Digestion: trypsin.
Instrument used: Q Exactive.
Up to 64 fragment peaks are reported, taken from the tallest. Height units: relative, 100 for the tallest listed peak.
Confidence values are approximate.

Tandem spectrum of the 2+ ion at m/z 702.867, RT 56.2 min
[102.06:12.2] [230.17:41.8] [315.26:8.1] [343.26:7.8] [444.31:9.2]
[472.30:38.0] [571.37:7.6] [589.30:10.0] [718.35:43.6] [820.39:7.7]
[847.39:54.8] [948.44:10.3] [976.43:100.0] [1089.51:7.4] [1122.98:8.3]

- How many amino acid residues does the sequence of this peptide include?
  The peptide is 10 residues long.

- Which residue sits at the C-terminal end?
  Alanine, symbol A.

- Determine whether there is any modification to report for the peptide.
  Yes, list a TMT 6/10/11-plex tag on the N-terminus.

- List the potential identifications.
  (+229.16)-ETEEEELILA
Assignment confidence: confident, 99%
Close rivals: none found

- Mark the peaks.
  102.06 (imm(E)); 230.17 (tag ion); 589.30 (b3); 718.35 (b4); 847.39 (b5); 948.44 (a6); 976.43 (b6); 1089.51 (b7)

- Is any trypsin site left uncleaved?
  There are none.

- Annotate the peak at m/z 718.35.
  mz=718.35; ion=b4; description=the first 4 residues (ETEE), charge 1+